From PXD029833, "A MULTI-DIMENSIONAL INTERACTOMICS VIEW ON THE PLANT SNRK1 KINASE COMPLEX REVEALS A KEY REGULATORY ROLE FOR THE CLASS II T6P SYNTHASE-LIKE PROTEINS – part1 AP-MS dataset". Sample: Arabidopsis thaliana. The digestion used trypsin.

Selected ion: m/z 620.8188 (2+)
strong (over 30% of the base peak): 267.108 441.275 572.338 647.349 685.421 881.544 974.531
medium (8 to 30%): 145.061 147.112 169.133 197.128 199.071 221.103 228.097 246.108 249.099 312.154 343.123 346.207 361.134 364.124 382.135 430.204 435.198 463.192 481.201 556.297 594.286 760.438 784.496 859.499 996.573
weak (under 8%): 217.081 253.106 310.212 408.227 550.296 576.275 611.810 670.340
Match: EHDVLPGFGAAK [almost certain, 99%]
Modifications: none
Chemical formula: C56H85N15O17
Fragment assignments: y1+ = 147.112, y4+ = 346.207, y6+ = 550.296, y7+ = 647.349, y8+ = 760.438, y9+ = 859.499, y10+ = 974.531, y11++ = 556.297, b2+ = 267.108, b3+ = 382.135, b4+ = 481.201, b5+ = 594.286, b2-H2O+ = 249.099, b3-H2O+ = 364.124, b4-H2O+ = 463.192, b5-H2O+ = 576.275, p-H2O++ = 611.810, int(VLP) = 310.212, int(PGFGA) = 430.204